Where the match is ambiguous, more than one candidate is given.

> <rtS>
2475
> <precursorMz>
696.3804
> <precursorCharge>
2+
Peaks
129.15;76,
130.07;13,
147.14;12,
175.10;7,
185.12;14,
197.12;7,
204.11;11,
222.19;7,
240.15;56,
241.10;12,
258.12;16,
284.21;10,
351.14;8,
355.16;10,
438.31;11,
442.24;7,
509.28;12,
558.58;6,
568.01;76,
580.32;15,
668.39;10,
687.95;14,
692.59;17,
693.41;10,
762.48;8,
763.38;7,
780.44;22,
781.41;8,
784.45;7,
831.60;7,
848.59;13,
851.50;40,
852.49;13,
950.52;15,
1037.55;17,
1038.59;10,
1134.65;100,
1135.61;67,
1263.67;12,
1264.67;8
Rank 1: KEPSVASIAASFGK
P(correct): 99%
Modified residues: none; Theoretical neutral mass: 1390.7456 Da; Backbone bonds with an ion: 13 of 13; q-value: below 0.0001; Protein: Zinc finger protein 318 (Znf318, Q99PP2); Location: 1287-1300; Species: Mus musculus; Stretches of unproven order: none
Assigned peaks: 129.15 y(1)-H2O | 147.14 y(1) | 204.11 y(2) | 240.15 b(2)-H2O | 258.12 b(2) | 351.14 y(3) | 355.16 b(3) | 438.31 y(4) | 442.24 b(4) | 509.28 y(5) | 568.01 y(12)++ | 580.32 y(6) | 693.41 y(7) | 762.48 y(8)-H2O | 780.44 y(8) | 781.41 y(8) 13C | 784.45 a(8) | 851.50 y(9) | 852.49 y(9) 13C | 950.52 y(10) | 1037.55 y(11) | 1038.59 y(11) 13C | 1134.65 y(12) | 1135.61 y(12) 13C | 1263.67 y(13) | 1264.67 y(13) 13C

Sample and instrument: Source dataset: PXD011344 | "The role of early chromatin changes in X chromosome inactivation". Taxon: Mus musculus. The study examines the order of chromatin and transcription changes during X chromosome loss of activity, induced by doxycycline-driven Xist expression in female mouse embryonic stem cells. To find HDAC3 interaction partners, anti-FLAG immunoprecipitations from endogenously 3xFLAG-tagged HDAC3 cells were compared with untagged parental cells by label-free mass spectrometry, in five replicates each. Sample details: strain: TX1072 female embryonic stem cell line or derived clone; material: embryonic stem cell nuclear extract; extract: anti-FLAG immunoprecipitation, on-bead digest. The protease used was trypsin. Which instrument and fragmentation? Orbitrap Fusion and HCD. MS2 resolution: low (0.5 m/z tolerance).